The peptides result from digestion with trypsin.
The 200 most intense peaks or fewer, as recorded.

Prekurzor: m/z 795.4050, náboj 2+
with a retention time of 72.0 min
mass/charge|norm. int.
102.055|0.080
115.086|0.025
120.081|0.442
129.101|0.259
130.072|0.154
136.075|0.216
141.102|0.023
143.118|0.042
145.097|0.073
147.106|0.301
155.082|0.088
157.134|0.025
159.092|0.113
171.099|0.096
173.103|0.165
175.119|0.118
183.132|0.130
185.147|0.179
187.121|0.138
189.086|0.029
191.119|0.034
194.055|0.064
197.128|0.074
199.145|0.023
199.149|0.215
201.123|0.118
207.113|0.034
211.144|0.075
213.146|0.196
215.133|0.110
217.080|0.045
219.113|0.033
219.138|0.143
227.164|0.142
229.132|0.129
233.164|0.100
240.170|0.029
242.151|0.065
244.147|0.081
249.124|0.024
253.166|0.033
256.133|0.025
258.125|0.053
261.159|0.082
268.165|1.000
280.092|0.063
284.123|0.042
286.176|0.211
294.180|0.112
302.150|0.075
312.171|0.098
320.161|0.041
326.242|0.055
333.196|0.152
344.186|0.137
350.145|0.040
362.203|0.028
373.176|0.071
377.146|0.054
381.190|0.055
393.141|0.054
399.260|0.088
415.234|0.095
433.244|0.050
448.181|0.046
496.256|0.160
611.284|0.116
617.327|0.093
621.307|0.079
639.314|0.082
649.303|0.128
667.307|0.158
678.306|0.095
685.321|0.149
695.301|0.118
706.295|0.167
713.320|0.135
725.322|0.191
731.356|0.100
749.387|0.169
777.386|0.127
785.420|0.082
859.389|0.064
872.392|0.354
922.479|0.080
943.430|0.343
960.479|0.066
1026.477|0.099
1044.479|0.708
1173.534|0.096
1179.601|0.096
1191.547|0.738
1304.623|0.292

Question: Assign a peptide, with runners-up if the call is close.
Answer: ATILFTAFNDYWK [99%]

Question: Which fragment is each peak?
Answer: 268.165 (b3-H2O); 1191.547 (y9); 1044.479 (y8); 120.081 (F immonium); 872.392 (y6); 943.430 (y7); 1304.623 (y10); 129.101 (y1-H2O); 136.075 (Y immonium); 286.176 (b3); 725.322 (y5); 496.256 (y3); 333.196 (y2); 611.284 (y4); 159.092 (W immonium); 233.164 (internal-LF-CO); 1026.477 (y8-H2O); 1173.534 (y9-H2O); 155.082 (b2-H2O); 399.260 (b4); 261.159 (internal-LF); 302.150 (internal-FTA-H2O); 145.097 (a2); 377.146 (internal-FND); 393.141 (internal-NDY); 433.244 (internal-LFTA); 448.181 (internal-AFND); 320.161 (internal-FTA); 191.119 (internal-AF-CO); 219.113 (internal-AF); 249.124 (internal-FT)

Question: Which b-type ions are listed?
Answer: b3 and b4.

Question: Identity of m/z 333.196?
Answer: What appears at m/z 333.196 is y2, namely the last 2 residues (WK), charge 1+.

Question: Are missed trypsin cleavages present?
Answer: There are none.

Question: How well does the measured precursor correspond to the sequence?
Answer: The m/z should be 795.4036 in theory, so the error is +1.8 ppm.